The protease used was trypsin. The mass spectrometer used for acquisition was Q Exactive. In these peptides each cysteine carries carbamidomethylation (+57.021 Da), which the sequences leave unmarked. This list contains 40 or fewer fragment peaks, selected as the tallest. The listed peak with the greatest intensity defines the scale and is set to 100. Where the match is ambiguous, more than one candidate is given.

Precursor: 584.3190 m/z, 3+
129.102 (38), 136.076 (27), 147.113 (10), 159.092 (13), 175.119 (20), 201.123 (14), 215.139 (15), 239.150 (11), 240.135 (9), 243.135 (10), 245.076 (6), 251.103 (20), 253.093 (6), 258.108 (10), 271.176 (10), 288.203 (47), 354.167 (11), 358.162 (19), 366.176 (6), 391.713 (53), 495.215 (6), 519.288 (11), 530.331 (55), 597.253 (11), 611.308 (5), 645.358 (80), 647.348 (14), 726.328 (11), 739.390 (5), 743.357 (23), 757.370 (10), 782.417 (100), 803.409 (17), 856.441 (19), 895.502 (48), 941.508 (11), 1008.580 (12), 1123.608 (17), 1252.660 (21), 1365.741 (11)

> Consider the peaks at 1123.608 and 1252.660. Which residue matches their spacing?
Gap of 129.052 observed, consistent with residue mass 129.043 for glutamate (E).

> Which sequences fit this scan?
KQELEDILHDLELR (probable, 90%)

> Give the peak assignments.
782.417 [y6]; 645.358 [y5]; 530.331 [y4]; 391.713 [y6 2+]; 895.502 [y7]; 288.203 [y2]; 743.357 [b6]; 1252.660 [y10]; 175.119 [y1]; 358.162 [int. LED]; 856.441 [b7]; 1123.608 [y9]; 803.409 [y13-NH3 2+]; 215.139 [int. EL-CO]; 1008.580 [y8]; 726.328 [b6-NH3]; 239.150 [b2-H2O]; 1365.741 [y11]; 271.176 [y2-NH3]; 243.135 [int. EL]; 258.108 [int. QE]; 240.135 [b2-NH3]; 253.093 [int. HD]; 245.076 [int. ED]; 366.176 [int. LHD]; 611.308 [b10 2+]; 739.390 [y12-NH3 2+]

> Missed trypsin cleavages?
Cleavage was missed after K1, for a total of 1.

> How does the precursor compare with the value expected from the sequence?
Error +5.2 ppm vs. calculated m/z 584.3160.

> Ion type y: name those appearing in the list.
y1, y2, y4, y5, y6, y7, y8, y9, y10 and y11.

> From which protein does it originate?
MYH9s (MEDL_12485, A0A8S3QQ76), residues 931 to 944 (other genes whose proteins hold it: 1).